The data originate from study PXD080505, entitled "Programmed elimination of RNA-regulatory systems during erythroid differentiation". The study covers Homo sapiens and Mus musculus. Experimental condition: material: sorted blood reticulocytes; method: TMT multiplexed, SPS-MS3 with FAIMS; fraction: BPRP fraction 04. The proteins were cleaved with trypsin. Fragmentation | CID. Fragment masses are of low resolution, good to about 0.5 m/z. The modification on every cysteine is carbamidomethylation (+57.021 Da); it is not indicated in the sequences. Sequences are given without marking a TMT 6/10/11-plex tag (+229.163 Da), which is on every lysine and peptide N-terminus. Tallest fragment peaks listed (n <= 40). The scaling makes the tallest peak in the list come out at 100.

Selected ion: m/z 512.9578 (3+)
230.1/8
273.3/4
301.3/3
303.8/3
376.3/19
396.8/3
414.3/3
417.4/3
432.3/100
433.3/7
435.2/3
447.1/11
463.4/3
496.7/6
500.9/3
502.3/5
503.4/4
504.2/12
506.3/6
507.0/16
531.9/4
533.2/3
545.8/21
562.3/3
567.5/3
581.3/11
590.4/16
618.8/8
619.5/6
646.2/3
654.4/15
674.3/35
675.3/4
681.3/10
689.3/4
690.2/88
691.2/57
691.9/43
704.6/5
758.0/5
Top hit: not identified
Measured neutral mass: 1535.852 Da